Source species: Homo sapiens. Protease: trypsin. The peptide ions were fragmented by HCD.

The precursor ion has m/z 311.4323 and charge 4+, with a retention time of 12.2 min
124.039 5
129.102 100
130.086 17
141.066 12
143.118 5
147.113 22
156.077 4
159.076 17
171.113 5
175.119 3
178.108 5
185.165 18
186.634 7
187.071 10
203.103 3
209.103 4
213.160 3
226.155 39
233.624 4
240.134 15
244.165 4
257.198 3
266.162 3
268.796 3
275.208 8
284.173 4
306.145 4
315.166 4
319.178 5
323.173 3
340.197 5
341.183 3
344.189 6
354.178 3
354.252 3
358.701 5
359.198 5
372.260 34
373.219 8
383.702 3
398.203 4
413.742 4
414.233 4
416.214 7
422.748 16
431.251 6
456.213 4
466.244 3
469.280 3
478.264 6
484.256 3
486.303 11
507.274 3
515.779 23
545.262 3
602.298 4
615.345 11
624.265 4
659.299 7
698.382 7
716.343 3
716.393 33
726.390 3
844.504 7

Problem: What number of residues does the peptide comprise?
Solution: 11 amino acid residues.

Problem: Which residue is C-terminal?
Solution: Lysine, i.e. K.

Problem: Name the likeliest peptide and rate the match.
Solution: VLGEKTENPKK 99%

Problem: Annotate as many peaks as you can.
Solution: 129.102 y1-H2O; 226.155 PK internal; 372.260 y3; 716.393 y6; 515.779 y9²⁺; 147.113 y1; 185.165 a2; 159.076 GE-CO internal; 130.086 y1-NH3; 422.748 y7²⁺; 615.345 y5; 486.303 y4; 187.071 GE internal; 275.208 y2; 416.214 GEKT internal; 186.634 y3²⁺; 698.382 y6-H2O; 478.264 y8-H2O²⁺; 344.189 y9³⁺; 143.118 LG-CO internal; 340.197 NPK internal; 171.113 LG internal; 358.701 y6²⁺; 413.742 y7-H2O²⁺; 414.233 y7-NH3²⁺; 315.166 GEK internal; 469.280 y4-NH3; 257.198 y2-H2O; 354.252 y3-H2O; 213.160 b2